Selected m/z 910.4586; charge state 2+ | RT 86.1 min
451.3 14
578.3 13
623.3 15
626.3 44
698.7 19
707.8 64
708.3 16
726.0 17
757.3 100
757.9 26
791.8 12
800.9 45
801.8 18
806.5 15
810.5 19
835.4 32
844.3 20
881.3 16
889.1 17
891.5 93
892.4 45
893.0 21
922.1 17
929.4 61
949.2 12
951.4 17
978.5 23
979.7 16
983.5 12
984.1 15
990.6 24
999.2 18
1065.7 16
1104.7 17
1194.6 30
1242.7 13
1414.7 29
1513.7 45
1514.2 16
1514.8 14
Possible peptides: {"[+304.2071]-C[+57.0215]ITLVSSEGYVSSN": "99%"}
Elemental formula: C71[13C]7H127N17[15N]2O28S
Error: +1.8 ppm
Intensity explained: 40%
Protein's organism: Macaca mulatta
Precursor neutral mass: 1818.903 Da
Peptide ends: one end was not made by the enzyme
Order not shown by the fragments: C1-I2, T3-V5, G9-Y10, S12-N14
Matched peaks:
578.3 b2
626.3 y6
891.5 b5
892.4 b5 M+1
929.4 y9
978.5 b6
979.7 b6 M+1
1065.7 b7
1194.6 b8
1242.7 y12
1414.7 b10
1513.7 b11

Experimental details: The biological source of the sample is Macaca mulatta. The sample: run type: fraction series; material: seminal fluid; mixed conditions: pre-THC, moderate THC, heavy THC and post-discontinuation samples plus pooled reference. Proteins were cut into peptides with trypsin. Data were collected on Orbitrap Fusion. MS2 resolution: low (0.5 m/z tolerance).